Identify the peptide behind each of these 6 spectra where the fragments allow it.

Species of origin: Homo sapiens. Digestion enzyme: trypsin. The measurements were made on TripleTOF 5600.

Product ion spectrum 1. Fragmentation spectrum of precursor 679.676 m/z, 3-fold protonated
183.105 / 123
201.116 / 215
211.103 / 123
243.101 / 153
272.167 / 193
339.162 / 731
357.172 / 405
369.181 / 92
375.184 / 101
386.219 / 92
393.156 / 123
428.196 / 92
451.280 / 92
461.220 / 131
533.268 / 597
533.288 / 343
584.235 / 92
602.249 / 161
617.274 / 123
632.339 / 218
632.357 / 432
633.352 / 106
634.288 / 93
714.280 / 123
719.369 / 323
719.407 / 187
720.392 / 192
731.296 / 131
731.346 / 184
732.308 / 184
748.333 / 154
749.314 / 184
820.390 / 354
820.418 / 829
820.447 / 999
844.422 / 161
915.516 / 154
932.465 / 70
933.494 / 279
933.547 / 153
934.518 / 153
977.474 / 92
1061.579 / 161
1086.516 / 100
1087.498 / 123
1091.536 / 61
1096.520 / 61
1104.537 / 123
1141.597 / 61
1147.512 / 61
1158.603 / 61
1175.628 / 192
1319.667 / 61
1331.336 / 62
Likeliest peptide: EVQMNFLNQLTSVFNPR (0.99)
Share of listed intensity explained: 42%
Cleavages seen: 10 of 16
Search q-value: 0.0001
Protein match: E3 ubiquitin-protein ligase UBR4 (UBR4, Q5T4S7)
Order not shown by the fragments: E1-Q3, M4-N5, Q9-L10, T11-S12, P16-R17
Peaks accounted for:
272.167	y2
339.162	b3-H2O
357.172	b3
369.181	y3-NH3
386.219	y3
393.156	int. MNF
533.288	y4
602.249	b5
632.357	y5
732.308	b6-NH3
749.314	b6
820.418	y7
915.516	y8-H2O
1061.579	y9
1086.516	b9-H2O
1087.498	b9-NH3
1158.603	y10-NH3
1175.628	y10

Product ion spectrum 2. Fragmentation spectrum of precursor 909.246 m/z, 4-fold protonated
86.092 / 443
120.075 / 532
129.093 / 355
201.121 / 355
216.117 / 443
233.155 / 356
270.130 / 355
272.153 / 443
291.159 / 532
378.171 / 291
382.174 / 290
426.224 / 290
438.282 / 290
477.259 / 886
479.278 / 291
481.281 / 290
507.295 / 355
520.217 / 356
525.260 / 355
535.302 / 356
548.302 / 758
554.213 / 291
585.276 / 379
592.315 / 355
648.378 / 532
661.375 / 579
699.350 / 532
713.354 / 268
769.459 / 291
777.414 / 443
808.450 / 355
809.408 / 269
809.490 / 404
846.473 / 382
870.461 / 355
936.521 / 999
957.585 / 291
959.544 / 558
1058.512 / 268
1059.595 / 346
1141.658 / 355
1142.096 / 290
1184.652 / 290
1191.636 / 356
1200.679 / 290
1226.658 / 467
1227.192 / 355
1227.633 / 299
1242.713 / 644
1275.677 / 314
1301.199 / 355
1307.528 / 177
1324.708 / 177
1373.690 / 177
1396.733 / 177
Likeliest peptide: AGLTLKPQTFPLTVTDRPVMDVAFVQFLASVSGK (0.60)
Peaks accounted for:
291.159	y3
477.259	y5
548.302	y6
661.375	y7
808.450	y8
809.490	b8
936.521	y9
1226.658	b23 2+

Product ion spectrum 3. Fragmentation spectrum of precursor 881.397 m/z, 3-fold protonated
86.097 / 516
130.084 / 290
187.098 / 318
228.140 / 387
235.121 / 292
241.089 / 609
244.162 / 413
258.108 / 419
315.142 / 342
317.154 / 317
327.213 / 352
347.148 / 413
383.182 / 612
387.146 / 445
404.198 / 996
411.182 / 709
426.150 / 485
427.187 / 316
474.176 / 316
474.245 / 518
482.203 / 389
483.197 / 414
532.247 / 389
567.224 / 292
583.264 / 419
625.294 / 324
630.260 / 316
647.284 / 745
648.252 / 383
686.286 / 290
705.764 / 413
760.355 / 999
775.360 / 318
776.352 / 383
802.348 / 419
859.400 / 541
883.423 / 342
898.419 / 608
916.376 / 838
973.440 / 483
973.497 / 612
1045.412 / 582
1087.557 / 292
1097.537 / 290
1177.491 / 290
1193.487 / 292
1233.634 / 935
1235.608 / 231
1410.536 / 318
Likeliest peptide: QEGIATSDNFM(+15.99)QAFLNVLDQC(+57.02)PK (0.90)
Share of listed intensity explained: 41%
Cleavages seen: 9 of 22
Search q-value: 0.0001
Protein match: Eukaryotic translation initiation factor 4 gamma 2 (EIF4G2, P78344)
Order not shown by the fragments: Q1-E2, G3-D8, F10-A13, F14-V17, P22-K23
Peaks accounted for:
86.097	imm(L/I)
130.084	y1-NH3
244.162	y2
258.108	b2
315.142	y5-H2O 2+
404.198	y3
411.182	b4-NH3
532.247	y4
583.264	b6-NH3
630.260	y5-NH3
647.284	y5
760.355	y6
802.348	b8
916.376	b9
1193.487	b11-NH3
1233.634	y10

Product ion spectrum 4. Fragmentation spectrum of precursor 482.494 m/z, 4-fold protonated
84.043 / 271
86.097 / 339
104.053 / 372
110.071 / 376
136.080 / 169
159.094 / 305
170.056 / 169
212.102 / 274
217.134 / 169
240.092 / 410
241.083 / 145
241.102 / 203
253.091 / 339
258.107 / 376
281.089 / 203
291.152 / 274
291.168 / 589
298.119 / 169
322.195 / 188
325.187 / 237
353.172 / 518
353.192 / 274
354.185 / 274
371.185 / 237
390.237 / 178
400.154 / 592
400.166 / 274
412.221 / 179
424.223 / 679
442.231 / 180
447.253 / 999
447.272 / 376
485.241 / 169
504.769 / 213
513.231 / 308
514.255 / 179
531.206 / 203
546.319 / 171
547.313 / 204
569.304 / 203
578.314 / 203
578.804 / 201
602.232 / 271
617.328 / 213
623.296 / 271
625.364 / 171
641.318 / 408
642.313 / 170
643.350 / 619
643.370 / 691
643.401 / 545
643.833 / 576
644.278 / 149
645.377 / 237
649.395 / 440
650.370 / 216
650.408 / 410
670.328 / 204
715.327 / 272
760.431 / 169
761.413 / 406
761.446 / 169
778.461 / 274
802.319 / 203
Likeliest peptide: EQLAQAMFDHIPVGVGSK (0.99)
Share of listed intensity explained: 39%
Cleavages seen: 11 of 17
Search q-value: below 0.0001
Protein match: RNA-splicing ligase RtcB homolog (RTCB, Q9Y3I0)
Order not shown by the fragments: E1-Q2, L3-A4, Q5-A6, H10-I11, G16-K18
Peaks accounted for:
86.097	imm(L/I)
104.053	imm(M)
110.071	imm(H)
241.083	b2-NH3
258.107	b2
291.168	y3
322.195	y7 2+
390.237	y4
424.223	b4-H2O
442.231	b4
447.253	y5
447.272	y9 2+
504.769	y10 2+
531.206	int. MFDH
546.319	y6
569.304	y11-H2O 2+
578.314	y11 2+
625.364	y7-H2O
641.318	b6
643.370	y7
643.833	y12 2+

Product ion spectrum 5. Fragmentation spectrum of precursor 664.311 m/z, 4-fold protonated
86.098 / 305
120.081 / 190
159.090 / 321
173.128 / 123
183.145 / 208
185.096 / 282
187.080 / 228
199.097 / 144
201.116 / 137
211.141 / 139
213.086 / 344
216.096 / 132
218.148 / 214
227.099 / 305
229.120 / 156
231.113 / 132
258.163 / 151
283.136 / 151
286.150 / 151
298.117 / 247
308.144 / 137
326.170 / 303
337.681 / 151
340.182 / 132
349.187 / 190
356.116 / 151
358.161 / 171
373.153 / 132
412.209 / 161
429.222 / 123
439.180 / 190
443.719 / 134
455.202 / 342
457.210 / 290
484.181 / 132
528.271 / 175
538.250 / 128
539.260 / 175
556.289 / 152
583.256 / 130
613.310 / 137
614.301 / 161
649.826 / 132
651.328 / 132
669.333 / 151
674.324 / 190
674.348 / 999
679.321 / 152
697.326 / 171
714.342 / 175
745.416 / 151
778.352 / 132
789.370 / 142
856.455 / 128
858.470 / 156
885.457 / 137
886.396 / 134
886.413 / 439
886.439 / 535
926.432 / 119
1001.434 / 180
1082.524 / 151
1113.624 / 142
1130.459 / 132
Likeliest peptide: VWGNVGTVEWADPIEDPDPEVMAK (0.90)
Share of listed intensity explained: 43%
Cleavages seen: 10 of 23
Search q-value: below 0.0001
Protein match: Heterogeneous nuclear ribonucleoprotein Q (SYNCRIP, O60506)
Order not shown by the fragments: V1-W2, G3-N4, V8-D16, P19-V21, A23-K24
Peaks accounted for:
86.098	imm(L/I)
159.090	imm(W)
218.148	y2
258.163	a2
286.150	b2
326.170	int. DPI
337.681	y6 2+
340.182	int. PIE
349.187	y3
358.161	int. IED
429.222	a4
439.180	int. PDPE
443.719	y8 2+
457.210	b4
538.250	int. PDPEV
539.260	b5-NH3
556.289	b5
613.310	b6
674.348	y6
697.326	b7-NH3
714.342	b7
789.370	y7
886.439	y8

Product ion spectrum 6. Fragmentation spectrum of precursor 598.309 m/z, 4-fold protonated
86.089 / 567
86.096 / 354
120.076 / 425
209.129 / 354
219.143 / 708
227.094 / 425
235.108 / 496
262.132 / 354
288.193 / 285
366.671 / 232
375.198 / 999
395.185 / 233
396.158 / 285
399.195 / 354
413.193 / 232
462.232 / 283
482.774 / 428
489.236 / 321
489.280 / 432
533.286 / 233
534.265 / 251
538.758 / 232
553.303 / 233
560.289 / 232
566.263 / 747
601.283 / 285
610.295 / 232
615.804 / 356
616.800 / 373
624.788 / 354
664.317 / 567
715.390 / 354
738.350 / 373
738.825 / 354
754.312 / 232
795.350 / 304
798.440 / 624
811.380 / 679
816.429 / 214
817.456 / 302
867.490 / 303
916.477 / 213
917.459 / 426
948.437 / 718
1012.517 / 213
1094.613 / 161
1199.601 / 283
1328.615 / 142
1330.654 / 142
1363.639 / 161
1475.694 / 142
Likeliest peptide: FVQLINTVLNGDQHFMSALDK (0.90)
Share of listed intensity explained: 25%
Cleavages seen: 7 of 20
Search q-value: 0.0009
Protein match: Cullin-2 (CUL2, Q13617)
Order not shown by the fragments: F1-Q3, L4-V8, L9-N10, G11-D12, H14-F15, S17-K21
Peaks accounted for:
86.096	imm(L/I)
375.198	b3
533.286	y5
538.758	y9 2+
624.788	y11 2+
664.317	y6
738.350	y13 2+
798.440	b7-H2O
948.437	y8
1475.694	y13